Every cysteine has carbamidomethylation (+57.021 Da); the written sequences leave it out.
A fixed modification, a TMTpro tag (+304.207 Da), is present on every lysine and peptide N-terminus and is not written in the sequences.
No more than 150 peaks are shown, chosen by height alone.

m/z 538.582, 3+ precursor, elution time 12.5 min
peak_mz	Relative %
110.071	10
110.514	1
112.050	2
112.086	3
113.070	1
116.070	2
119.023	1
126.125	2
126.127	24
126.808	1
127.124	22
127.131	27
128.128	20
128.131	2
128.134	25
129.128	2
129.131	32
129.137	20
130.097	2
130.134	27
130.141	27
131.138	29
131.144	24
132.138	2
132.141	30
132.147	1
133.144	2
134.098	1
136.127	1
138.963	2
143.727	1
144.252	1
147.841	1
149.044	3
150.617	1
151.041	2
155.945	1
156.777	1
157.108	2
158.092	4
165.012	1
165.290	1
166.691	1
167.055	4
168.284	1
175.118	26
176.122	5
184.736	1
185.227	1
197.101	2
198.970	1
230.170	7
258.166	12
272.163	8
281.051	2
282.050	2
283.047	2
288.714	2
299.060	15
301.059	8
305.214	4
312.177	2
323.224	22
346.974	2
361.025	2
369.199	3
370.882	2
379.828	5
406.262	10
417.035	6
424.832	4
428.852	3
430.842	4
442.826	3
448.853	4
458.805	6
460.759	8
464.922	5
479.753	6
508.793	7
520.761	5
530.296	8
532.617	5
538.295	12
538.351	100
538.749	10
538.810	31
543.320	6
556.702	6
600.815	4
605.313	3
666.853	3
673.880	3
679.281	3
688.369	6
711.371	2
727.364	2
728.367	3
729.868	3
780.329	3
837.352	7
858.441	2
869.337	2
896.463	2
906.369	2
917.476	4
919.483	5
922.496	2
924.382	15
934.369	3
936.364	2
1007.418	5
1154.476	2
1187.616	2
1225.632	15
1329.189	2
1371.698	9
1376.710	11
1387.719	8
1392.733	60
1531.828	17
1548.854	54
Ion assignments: 110.07 is Imm-H, 112.09 is Imm-R-NH3, 126.13 is reporter, 126.13 is reporter, 127.12 is reporter, 127.13 is reporter, 128.13 is reporter, 128.13 is reporter, 128.13 is reporter, 129.13 is reporter, 129.13 is reporter, 129.14 is reporter, 130.13 is reporter, 130.14 is reporter, 131.14 is reporter, 131.14 is reporter, 132.14 is reporter, 132.14 is reporter, 132.15 is reporter, 133.14 is reporter, 157.11 is y1-H2O, 158.09 is y1-NH3, 175.12 is y1, 176.12 is y1 13C, 272.16 is b2²⁺, 305.21 is intact tag, 406.26 is b1, 543.32 is b2, 679.28 is y5, 780.33 is y6, 837.35 is y7, 906.37 is y8-H2O, 924.38 is y8, 1007.42 is y9-CH4SO
Leading candidate: THM(ox)SGTCTQDR
Certainty: high, 99%
PTMs: oxidation on M3
Formula: C56[13C]7H105N19[15N]2O24S2
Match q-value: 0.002
Protein's organism: Mus musculus
Stretches of unproven order: C7-D10

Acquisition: The biological source of the sample is Mus musculus. Conditions of this sample: material: chondrocytes; extract: total protein (unenriched); fraction: 02. The digesting enzyme was trypsin. Spectra from Orbitrap Fusion Lumos.